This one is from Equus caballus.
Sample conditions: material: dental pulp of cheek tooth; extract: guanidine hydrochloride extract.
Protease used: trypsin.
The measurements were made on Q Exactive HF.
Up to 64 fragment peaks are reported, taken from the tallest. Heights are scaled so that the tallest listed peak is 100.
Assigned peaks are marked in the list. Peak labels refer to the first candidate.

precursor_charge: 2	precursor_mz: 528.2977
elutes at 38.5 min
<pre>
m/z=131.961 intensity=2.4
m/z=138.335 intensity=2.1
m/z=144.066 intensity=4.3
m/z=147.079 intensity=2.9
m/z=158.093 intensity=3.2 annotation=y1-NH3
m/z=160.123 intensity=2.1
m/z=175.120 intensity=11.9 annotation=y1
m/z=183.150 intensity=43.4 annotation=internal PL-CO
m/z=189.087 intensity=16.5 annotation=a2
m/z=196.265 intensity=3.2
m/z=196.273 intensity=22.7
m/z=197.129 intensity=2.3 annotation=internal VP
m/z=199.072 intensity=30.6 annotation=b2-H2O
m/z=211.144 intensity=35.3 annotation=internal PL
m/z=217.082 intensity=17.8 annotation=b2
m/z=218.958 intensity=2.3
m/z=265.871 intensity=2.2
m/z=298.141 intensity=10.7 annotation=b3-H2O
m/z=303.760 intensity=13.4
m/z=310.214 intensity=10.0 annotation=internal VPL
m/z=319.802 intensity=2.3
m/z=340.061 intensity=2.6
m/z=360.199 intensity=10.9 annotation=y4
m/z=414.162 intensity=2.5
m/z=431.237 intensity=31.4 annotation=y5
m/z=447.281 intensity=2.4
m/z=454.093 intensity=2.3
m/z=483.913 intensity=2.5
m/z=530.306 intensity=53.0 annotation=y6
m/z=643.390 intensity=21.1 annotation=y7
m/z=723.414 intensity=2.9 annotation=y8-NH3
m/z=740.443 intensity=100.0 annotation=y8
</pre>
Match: DTVPLVAGGAR (prob. 0.99)
Modifications: none
Precursor mass error: +3.5 ppm
Matched intensity: 85%
Cleavages seen: 7 of 10
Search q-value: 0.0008
Source protein: Phosphoenolpyruvate carboxykinase [GTP], mitochondrial (PCK2, A0A3Q2GWV9)
Position in protein: 124-134
Species: Equus caballus
Neutral mass: 1054.581 Da
Stretches of unproven order: D1-T2, G8-A10